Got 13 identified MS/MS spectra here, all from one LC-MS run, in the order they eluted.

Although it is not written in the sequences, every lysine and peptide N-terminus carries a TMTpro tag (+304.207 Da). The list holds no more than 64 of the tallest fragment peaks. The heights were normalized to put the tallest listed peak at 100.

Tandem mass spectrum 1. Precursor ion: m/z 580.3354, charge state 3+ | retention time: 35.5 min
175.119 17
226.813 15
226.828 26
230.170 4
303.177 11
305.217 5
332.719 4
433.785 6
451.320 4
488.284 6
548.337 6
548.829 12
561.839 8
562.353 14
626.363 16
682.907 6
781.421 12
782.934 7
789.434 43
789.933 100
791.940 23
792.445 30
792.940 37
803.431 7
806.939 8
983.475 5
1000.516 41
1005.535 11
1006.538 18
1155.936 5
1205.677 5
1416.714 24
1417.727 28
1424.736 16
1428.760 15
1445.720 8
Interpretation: KEQQEIAER
P(correct): 90%
Annotation:
175.119: y1
305.217: intact tag
433.785: b2²⁺
488.284: y4
561.839: b4²⁺
626.363: b5²⁺
682.907: b6²⁺
782.934: b8²⁺

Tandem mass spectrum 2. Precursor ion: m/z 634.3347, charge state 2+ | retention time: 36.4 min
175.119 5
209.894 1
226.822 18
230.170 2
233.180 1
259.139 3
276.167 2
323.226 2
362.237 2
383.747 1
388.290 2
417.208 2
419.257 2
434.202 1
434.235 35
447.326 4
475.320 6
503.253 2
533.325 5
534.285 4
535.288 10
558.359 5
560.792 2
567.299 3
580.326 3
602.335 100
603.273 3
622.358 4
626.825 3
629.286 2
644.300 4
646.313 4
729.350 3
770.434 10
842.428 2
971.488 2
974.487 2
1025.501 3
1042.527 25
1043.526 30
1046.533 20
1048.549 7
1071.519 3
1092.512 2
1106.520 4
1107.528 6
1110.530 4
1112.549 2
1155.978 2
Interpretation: GLM[Oxidation]PDGTTR
P(correct): 99%
Annotation:
175.119: y1
259.139: y2-NH3
276.167: y2
362.237: b1
417.208: y4-NH3
434.235: y4
447.326: a2
475.320: b2
558.359: b3-CH4SO
602.335: prec-CH4SO²⁺
622.358: b3
629.286: y6-NH3
646.313: y6
729.350: y7-CH4SO
770.434: b5-CH4SO
974.487: b7-H2O

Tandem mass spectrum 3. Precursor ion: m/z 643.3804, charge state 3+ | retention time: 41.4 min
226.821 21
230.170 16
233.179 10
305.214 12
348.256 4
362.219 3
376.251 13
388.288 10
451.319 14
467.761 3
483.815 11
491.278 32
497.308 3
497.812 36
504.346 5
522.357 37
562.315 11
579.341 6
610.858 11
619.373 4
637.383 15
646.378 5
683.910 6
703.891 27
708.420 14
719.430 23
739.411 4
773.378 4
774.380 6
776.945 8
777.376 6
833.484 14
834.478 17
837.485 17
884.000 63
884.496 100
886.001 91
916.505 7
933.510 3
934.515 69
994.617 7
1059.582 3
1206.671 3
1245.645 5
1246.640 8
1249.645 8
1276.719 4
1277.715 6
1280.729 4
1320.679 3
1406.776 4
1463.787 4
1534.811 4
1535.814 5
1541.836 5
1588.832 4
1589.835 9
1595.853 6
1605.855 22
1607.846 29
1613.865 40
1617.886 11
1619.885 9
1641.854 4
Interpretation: ADAKPEADAK
P(correct): 99%
Annotation:
305.214: intact tag
348.256: a1
376.251: b1
451.319: y1
467.761: y6²⁺
491.278: b2
497.812: b4²⁺
504.346: y2-H2O
522.357: y2
562.315: b3
610.858: b6²⁺
619.373: y3-H2O
637.383: y3
646.378: b7²⁺
683.910: y7²⁺
703.891: b8²⁺
708.420: y4
719.430: y8²⁺
739.411: b9²⁺
776.945: y9²⁺
916.505: y6-H2O
934.515: y6
994.617: b4
1406.776: b8

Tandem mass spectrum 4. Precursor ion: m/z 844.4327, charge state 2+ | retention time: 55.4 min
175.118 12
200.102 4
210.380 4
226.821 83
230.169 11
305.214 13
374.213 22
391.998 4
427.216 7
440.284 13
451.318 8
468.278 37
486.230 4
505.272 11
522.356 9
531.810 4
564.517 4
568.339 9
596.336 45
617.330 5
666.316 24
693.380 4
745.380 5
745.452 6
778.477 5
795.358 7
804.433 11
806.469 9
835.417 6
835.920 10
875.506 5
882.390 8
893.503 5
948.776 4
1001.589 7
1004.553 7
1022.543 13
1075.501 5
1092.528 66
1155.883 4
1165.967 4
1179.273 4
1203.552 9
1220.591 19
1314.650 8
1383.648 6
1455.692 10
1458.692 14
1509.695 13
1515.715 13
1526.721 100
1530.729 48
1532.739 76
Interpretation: YQPLSEYEAQR
P(correct): 99%
Annotation:
175.118: y1
200.102: internal AQ
305.214: intact tag
374.213: y3
427.216: internal PLSE
440.284: a1
468.278: b1
486.230: y4-NH3
568.339: a2
596.336: b2
666.316: y5
693.380: b3
778.477: a4
795.358: y6
806.469: b4
835.417: prec-H2O²⁺
835.920: prec-NH3²⁺
882.390: y7
893.503: b5
1022.543: b6
1075.501: y9-NH3
1092.528: y9
1203.552: y10-NH3
1220.591: y10
1314.650: b8

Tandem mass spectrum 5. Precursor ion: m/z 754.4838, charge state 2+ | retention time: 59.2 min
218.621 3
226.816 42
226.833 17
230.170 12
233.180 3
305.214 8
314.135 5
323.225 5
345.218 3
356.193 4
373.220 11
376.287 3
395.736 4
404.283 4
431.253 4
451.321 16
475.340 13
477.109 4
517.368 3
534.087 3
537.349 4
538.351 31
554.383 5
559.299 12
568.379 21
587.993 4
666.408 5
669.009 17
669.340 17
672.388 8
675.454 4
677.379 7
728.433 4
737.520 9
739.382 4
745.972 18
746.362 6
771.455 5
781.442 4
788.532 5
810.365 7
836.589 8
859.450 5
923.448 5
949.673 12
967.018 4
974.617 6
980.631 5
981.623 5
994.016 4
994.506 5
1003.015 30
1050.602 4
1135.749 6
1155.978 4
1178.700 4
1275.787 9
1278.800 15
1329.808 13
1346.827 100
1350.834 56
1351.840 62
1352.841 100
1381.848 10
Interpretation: KVIWPTR
P(correct): 90%
Annotation:
305.214: intact tag
356.193: y3-NH3
373.220: y3
559.299: y4
568.379: b4²⁺
672.388: y5
737.520: b1
745.972: prec-NH3²⁺
771.455: y6
836.589: b2
949.673: b3
1135.749: b4

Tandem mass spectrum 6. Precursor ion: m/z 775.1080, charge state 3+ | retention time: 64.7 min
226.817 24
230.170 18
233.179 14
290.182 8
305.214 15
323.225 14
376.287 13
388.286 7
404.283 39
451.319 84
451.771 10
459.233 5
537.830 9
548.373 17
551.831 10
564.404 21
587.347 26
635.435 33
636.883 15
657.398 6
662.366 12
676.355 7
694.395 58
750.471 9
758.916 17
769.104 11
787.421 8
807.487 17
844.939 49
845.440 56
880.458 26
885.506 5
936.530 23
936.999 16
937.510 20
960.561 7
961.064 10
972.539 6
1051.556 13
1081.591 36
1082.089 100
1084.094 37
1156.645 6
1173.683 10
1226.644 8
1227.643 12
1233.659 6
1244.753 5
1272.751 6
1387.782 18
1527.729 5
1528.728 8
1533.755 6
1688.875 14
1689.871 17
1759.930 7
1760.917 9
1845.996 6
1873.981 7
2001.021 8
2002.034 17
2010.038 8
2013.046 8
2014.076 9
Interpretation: VGGRVESLAVDEGDAIK
P(correct): 99%
Annotation:
305.214: intact tag
376.287: a1
404.283: b1
451.319: y1
451.771: b6²⁺
551.831: b8²⁺
564.404: y2
587.347: b9²⁺
635.435: y3
636.883: b10²⁺
657.398: b4-NH3
694.395: b11²⁺
750.471: y4
758.916: b12²⁺
769.104: prec-H2O³⁺
787.421: b13²⁺
807.487: y5
844.939: b14²⁺
845.440: b14²⁺ M+1
880.458: b15²⁺
885.506: b6-NH3
936.530: y6
936.999: b16²⁺
972.539: b7-NH3
1051.556: y7
1173.683: b9
1244.753: a10
1272.751: b10
1387.782: b11
1688.875: b14
1689.871: b14 M+1
1845.996: y15-NH3

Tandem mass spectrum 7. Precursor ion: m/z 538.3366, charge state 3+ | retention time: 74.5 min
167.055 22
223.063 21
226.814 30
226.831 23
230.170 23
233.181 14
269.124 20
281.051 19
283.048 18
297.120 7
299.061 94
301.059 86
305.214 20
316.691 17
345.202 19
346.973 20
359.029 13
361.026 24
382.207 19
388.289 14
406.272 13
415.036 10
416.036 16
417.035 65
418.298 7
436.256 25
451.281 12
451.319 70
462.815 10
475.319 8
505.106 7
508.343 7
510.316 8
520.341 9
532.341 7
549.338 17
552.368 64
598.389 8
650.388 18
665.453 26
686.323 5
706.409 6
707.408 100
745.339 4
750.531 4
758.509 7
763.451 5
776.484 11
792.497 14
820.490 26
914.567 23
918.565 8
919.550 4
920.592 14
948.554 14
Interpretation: MITGIQITK
P(correct): 99%
Annotation:
305.214: intact tag
436.256: b1
451.319: y1
549.338: b2
552.368: y2
650.388: b3
665.453: y3
707.408: b4
776.484: y4-NH3
792.497: a5
820.490: b5
948.554: b6

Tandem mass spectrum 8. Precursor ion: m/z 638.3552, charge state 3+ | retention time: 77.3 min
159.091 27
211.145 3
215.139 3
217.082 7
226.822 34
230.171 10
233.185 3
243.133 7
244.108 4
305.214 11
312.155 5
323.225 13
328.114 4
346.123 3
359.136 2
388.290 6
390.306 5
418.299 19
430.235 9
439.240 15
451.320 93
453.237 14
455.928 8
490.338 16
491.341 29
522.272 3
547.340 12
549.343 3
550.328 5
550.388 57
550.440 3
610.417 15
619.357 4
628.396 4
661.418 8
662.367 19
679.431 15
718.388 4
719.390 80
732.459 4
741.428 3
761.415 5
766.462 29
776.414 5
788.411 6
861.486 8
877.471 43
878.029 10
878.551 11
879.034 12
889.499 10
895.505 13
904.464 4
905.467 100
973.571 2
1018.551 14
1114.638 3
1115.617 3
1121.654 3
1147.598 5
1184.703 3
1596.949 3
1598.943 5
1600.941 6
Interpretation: LEDGWIESEVK
P(correct): 99%
Annotation:
159.091: imm(W)
215.139: internal IE-CO
217.082: internal ES
243.133: internal IE
244.108: internal GW
305.214: intact tag
328.114: internal ESE-H2O
346.123: internal ESE
359.136: internal DGW
390.306: a1
418.299: b1
451.320: y1
547.340: b2
550.388: y2
661.418: y3-H2O
662.367: b3
679.431: y3
719.390: b4
766.462: y4
877.471: a5
895.505: y5
905.467: b5
1018.551: b6
1147.598: b7

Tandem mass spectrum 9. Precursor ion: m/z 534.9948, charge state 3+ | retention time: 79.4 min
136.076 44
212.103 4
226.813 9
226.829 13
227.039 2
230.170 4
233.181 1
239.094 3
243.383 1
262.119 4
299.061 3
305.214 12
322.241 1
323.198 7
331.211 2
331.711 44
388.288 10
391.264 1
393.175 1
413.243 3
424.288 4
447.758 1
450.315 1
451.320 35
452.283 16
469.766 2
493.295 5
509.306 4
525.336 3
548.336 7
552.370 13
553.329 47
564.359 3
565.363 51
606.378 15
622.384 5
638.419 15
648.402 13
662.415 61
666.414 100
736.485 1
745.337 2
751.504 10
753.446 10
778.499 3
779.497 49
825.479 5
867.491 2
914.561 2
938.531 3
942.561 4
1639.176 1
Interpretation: STLFNALTK
P(correct): 90%
Annotation:
305.214: intact tag
451.320: y1
493.295: b2
552.370: y2
606.378: b3
736.485: y4
753.446: b4
867.491: b5
938.531: b6

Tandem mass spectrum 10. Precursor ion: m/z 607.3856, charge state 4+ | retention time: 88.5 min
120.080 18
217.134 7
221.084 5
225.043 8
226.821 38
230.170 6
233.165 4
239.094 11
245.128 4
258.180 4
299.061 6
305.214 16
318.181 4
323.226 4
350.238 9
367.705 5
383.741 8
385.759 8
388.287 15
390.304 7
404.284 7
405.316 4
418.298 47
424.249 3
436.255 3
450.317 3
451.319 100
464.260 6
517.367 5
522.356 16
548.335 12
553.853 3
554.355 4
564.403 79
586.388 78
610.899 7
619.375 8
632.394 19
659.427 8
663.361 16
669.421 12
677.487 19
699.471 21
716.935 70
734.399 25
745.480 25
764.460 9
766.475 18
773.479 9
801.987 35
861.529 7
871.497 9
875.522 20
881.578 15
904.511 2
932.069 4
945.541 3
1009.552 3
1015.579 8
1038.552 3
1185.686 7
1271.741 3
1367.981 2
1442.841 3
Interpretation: LPAIADKDIGFILK
P(correct): 99%
Annotation:
120.080: imm(F)
305.214: intact tag
318.181: internal IGF
390.304: a1
418.298: b1
451.319: y1
548.335: internal DK
564.403: y2
586.388: b3
619.375: internal ADK
659.427: b7²⁺
663.361: internal DKD
677.487: y3
699.471: b4
716.935: b8²⁺
734.399: internal ADKD
773.479: b9²⁺
801.987: b10²⁺
875.522: b11²⁺
881.578: y5
932.069: b12²⁺

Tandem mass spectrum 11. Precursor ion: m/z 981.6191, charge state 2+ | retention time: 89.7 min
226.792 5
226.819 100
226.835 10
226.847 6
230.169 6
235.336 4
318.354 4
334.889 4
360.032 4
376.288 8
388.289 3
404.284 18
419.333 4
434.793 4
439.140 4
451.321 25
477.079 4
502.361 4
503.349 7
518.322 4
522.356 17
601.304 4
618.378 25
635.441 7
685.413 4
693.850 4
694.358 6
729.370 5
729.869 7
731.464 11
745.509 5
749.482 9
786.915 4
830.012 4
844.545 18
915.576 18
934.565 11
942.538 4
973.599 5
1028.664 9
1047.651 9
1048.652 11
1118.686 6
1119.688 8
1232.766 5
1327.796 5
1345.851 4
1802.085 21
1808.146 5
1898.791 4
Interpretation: VVDILALGQNIAK
P(correct): 99%
Annotation:
376.288: a1
404.284: b1
451.321: y1
503.349: b2
522.356: y2
618.378: b3
635.441: y3
731.464: b4
749.482: y4
844.545: b5
915.576: b6
934.565: y6
1028.664: b7
1047.651: y7
1048.652: y7 M+1
1118.686: y8
1119.688: y8 M+1
1327.796: b10

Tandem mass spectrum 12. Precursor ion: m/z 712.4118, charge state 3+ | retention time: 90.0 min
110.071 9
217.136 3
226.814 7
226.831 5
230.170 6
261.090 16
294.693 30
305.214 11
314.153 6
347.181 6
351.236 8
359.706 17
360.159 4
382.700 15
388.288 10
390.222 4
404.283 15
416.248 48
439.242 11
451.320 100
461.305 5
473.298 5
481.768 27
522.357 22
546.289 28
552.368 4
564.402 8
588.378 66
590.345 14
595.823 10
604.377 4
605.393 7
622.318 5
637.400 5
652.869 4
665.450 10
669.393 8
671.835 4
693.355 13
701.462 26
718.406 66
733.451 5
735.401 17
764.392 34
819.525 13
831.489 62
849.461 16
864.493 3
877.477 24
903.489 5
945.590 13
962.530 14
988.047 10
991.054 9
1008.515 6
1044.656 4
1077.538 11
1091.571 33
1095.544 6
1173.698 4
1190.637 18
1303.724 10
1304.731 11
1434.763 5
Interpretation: VGEQLMEVLMLHK
P(correct): 99%
Annotation:
110.071: imm(H)
261.090: internal ME
294.693: y2²⁺
305.214: intact tag
351.236: y3²⁺
360.159: internal MEV
404.283: b1
451.320: y1
461.305: b2
473.298: y5²⁺
588.378: y2
590.345: b3
652.869: y8²⁺
701.462: y3
718.406: b4
831.489: b5
945.590: y5
962.530: b6
1044.656: y6
1091.571: b7
1173.698: y7
1190.637: b8
1303.724: b9
1304.731: y8
1434.763: b10
Likely also present: EMGIPAIVSIPGLTK (3+), giving y2 552.368, b3 622.318, y3 665.450, b4 735.401, y5 819.525, b6 903.489

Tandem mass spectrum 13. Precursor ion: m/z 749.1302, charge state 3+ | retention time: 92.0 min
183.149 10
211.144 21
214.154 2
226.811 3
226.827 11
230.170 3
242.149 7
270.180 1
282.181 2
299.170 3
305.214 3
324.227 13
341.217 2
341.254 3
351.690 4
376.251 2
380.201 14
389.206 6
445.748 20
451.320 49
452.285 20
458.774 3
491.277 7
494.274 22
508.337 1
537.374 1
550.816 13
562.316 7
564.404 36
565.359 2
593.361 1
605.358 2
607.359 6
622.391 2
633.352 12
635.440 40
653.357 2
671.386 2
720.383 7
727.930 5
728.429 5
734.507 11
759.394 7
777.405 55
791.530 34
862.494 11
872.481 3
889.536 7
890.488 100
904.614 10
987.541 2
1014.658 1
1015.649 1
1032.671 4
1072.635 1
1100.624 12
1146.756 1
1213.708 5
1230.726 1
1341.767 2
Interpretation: ADAASGLPLLQLGVALK
P(correct): 99%
Annotation:
183.149: internal LP-CO
211.144: internal LP
214.154: internal LQ-CO
242.149: internal LQ
270.180: internal LGV
299.170: internal QLG
305.214: intact tag
324.227: internal LPL
341.217: internal LGVA
376.251: b1
451.320: y1
452.285: internal PLLQ
491.277: b2
562.316: b3
564.404: y2
605.358: a4
622.391: internal PLLQLG
633.352: b4
635.440: y3
720.383: b5
734.507: y4
759.394: b6-H2O
777.405: b6
791.530: y5
862.494: a7
872.481: b7-H2O
890.488: b7
904.614: y6
987.541: b8
1015.649: y7-NH3
1032.671: y7
1072.635: a9
1100.624: b9
1213.708: b10
1341.767: b11

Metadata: Peptides were produced with trypsin as the protease. Instrument of acquisition: Orbitrap Fusion Lumos.